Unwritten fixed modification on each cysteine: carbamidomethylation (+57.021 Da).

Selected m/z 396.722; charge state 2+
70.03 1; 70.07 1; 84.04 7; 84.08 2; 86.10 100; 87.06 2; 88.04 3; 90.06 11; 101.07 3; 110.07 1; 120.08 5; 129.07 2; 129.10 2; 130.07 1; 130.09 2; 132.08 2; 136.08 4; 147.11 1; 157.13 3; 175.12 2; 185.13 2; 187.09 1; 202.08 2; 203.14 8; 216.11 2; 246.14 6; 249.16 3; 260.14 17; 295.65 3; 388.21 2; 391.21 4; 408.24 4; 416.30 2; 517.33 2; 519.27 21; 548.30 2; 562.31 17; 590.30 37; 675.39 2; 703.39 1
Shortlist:
- RYAQALA (confidence 0.95)
Theoretical neutral mass: 791.4290 Da
Cleavages seen: 4 of 6
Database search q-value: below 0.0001
Observed mass: 791.429 Da
Stretches of unproven order: R1-A3
Marked peaks: 84.04 imm(Q-17), 86.10 imm(L/I), 90.06 y1, 101.07 imm(Q), 136.08 imm(Y), 185.13 y2-18, 203.14 y2, 260.14 b4^2, 295.65 b5^2, 388.21 precursor-17^2, 391.21 b3, 519.27 b4, 562.31 a5, 590.30 b5, 675.39 a6, 703.39 b6

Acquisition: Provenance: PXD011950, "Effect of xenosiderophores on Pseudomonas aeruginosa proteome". The sample was taken from Pseudomonas aeruginosa PAO1. Recorded for this sample: strain: PAO1; material: cell lysate; medium: iron-starvation medium. The sample was digested using trypsin. The measurements were made on Q Exactive.